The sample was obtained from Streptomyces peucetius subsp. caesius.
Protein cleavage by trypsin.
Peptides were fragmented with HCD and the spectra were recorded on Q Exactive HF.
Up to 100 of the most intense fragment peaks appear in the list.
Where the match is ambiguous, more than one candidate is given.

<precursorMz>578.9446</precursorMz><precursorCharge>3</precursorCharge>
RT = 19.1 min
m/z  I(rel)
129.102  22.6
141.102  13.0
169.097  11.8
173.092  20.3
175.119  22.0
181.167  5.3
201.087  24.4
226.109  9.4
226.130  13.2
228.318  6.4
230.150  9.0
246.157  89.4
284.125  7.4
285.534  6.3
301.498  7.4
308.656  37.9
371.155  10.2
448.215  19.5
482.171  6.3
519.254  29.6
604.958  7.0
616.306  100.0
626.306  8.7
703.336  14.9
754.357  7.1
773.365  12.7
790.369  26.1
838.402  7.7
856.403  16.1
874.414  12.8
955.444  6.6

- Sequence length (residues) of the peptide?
  Residue count: 17.

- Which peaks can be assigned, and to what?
  141.102: PA-CO internal, 169.097: PA internal, 173.092: a2, 175.119: y1, 201.087: b2, 230.150: TK internal, 246.157: y2, 284.125: b3-H2O, 308.656: y6(2+), 371.155: PASD internal, 448.215: y4, 519.254: y5, 616.306: y6, 626.306: b6-H2O, 703.336: y7, 773.365: b7, 790.369: y8, 856.403: b8-H2O, 874.414: b8

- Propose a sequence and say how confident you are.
  AETKVDETASSPASDAR
Confidence in the match: 0.99

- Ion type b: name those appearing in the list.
  b2, b7 and b8.

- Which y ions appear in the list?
  y1, y2, y4, y5, y6, y7 and y8.

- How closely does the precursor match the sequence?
  The theoretical m/z is 578.9429, which gives an error of +3.0 ppm.

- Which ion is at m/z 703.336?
  The annotation at m/z 703.336 is y7, which stands for the last 7 residues (SPASDAR), charge 1+.